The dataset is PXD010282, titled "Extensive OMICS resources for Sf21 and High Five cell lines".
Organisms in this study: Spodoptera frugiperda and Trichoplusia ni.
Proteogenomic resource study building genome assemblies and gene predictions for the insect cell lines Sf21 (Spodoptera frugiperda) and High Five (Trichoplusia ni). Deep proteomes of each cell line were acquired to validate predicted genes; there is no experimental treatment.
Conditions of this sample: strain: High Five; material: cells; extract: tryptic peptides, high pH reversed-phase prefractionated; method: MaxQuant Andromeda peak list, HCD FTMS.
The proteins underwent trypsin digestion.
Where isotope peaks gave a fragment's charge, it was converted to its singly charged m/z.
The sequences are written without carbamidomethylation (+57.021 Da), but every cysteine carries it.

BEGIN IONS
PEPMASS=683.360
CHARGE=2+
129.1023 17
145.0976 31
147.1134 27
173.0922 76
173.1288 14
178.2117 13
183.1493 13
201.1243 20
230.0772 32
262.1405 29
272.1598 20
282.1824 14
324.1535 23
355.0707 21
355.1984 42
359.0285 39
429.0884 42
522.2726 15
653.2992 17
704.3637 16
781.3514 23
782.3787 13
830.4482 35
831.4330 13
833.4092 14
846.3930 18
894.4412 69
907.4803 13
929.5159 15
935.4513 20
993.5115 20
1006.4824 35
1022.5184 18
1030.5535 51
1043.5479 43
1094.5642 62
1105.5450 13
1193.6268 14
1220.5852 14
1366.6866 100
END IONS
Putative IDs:
- TAVTVLQEMM[Oxidation]VK (tentative)
- TAVTVLQEM[Oxidation]MVK (tentative)
Precursor neutral mass: 1364.705 Da
Assigned peaks, taking the likeliest candidate: y1 at 147.1134, y5 at 653.2992, y6 at 781.3514, y7 at 894.4412, y8 at 993.5115, y9 at 1094.5642, y10 at 1193.6268, b2 at 173.0922, b3 at 272.1598, y1-18 at 129.1023, y7-64 at 830.4482, y8-64 at 929.5159, y9-64 at 1030.5535, b4-18 at 355.1984, a2 at 145.0976